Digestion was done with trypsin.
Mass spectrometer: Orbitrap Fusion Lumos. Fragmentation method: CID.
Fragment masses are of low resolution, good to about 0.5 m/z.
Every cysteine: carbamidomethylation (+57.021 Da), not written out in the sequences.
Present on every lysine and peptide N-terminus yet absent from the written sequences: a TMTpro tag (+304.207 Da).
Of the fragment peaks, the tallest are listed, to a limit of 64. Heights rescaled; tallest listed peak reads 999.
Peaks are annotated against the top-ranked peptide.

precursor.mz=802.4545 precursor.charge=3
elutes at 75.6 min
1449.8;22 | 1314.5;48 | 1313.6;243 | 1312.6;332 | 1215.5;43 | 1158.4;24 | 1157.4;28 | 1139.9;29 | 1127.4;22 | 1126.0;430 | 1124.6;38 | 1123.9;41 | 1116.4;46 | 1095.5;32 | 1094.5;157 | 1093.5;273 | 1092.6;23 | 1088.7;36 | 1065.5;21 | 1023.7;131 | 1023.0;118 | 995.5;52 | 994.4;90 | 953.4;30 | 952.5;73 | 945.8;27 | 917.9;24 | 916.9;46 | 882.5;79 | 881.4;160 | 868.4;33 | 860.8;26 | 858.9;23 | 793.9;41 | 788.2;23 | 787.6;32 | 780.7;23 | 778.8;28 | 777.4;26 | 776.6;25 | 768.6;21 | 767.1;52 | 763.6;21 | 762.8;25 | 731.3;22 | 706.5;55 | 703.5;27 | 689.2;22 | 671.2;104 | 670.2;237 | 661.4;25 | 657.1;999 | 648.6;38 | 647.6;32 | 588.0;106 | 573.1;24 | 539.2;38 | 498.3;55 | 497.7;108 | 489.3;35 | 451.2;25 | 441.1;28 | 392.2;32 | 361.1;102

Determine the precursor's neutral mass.
It comes to 2404.342 Da, via (m/z − 1.00728) × 3.

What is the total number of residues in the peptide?
Residues: 16.

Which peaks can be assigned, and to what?
y3 (361.1), y5 (573.1), y8 (1215.5), y9 (1312.6), y9++ (657.1), y10++ (706.5), y11++ (762.8), y13++ (868.4), b1 (392.2), b2 (539.2), b3 (670.2), b5 (881.4), b6 (994.4), b6++ (497.7), b7 (1093.5), b11++ (916.9), b13++ (1023.0), a7 (1065.5), b3 13C (671.2), b5 13C (882.5), b6 13C (995.5), b7 13C (1094.5), y9 13C (1313.6)

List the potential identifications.
SFMPNLVPPKIPDGER [99%]